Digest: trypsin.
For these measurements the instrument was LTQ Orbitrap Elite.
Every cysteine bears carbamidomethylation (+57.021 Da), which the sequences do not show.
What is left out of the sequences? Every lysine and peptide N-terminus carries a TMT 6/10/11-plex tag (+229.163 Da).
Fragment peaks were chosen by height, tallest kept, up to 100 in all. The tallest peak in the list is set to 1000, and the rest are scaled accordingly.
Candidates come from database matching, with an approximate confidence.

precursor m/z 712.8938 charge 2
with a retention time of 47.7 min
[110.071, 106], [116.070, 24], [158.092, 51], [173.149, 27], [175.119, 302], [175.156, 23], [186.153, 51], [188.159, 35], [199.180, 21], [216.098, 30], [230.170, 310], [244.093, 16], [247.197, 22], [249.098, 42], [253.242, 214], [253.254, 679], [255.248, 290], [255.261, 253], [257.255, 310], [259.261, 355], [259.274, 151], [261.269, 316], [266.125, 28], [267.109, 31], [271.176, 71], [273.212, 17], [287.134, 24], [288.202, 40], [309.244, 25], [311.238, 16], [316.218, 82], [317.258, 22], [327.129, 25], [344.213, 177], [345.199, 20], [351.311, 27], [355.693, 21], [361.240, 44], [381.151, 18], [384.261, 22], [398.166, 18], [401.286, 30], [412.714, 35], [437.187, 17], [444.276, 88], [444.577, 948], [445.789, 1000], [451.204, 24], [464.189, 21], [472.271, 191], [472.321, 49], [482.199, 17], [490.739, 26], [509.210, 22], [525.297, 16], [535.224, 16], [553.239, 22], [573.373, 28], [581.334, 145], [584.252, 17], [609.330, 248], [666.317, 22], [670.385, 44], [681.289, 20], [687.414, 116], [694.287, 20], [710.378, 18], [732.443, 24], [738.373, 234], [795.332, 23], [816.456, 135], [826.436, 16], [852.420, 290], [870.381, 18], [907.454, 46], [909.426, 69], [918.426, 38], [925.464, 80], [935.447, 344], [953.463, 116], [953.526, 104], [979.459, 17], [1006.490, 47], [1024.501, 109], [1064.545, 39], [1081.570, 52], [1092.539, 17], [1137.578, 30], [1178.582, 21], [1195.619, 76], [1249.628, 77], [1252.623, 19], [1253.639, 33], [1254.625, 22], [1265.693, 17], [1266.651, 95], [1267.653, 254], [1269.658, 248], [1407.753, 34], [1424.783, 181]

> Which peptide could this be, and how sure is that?
NQHENTALLR - confident

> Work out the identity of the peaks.
110.071 = imm(H), 158.092 = y(1)-NH3, 175.119 = y(1), 230.170 = intact tag, 271.176 = y(2)-NH3, 287.134 = int NTA, 288.202 = y(2), 316.218 = a(1), 344.213 = b(1), 381.151 = int HEN, 384.261 = y(3)-NH3, 401.286 = y(3), 444.276 = a(2), 472.271 = b(2), 472.321 = y(4), 482.199 = int HENT, 509.210 = int QHEN, 573.373 = y(5), 581.334 = a(3), 609.330 = b(3), 670.385 = y(6)-NH3, 687.414 = y(6), 710.378 = a(4), 738.373 = b(4), 816.456 = y(7), 852.420 = b(5), 925.464 = a(6), 935.447 = b(6)-H2O, 953.463 = b(6), 1006.490 = b(7)-H2O, 1024.501 = b(7), 1064.545 = y(9)-NH3, 1081.570 = y(9), 1137.578 = b(8), 1424.783 = parent